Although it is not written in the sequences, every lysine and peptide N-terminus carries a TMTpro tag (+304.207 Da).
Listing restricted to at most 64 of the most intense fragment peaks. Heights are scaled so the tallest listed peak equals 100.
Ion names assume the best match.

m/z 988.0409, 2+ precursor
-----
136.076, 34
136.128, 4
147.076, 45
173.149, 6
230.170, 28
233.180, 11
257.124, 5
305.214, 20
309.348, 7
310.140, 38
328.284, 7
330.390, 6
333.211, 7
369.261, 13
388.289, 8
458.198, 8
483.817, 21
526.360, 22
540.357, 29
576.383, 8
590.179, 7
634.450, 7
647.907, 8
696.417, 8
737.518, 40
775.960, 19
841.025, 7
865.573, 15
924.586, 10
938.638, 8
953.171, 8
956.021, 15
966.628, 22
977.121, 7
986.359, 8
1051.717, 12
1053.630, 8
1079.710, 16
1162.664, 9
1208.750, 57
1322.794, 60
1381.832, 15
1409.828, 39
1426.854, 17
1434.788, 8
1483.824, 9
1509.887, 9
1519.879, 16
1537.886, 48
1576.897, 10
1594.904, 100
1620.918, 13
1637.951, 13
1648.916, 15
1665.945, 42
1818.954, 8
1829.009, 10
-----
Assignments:
  147.076 y1
  310.140 y2
  737.518 b1
  865.573 b2
  966.628 b3
  1079.710 b4
  1208.750 b5
  1322.794 b6
  1409.828 b7
  1537.886 b8
  1594.904 b9
  1665.945 b10
  1829.009 b11
  696.417 b7-18^2
  1519.879 b8-18
  1576.897 b9-18
  1648.916 b10-17
  938.638 a3
  1051.717 a4
  1381.832 a7
  1509.887 a8
  1637.951 a10
  257.124 internal-QGA
  136.076 Imm-Y
  305.214 whole tag
Possible peptides:
1. KQTIENSQGAYQ	0.99
Mods: only the fixed ones | Mass error: +0.3 ppm | Backbone bonds with an ion: 11 of 11 | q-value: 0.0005 | Termini: one end was not made by the enzyme | Order not shown by the fragments: none

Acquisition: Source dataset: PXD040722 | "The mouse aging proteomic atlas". Derived from Mus musculus. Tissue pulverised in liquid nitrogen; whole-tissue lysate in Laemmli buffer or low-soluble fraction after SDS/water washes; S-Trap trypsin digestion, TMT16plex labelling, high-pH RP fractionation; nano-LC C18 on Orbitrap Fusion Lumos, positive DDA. Digested with trypsin. Analysis was carried out on Orbitrap Fusion Lumos.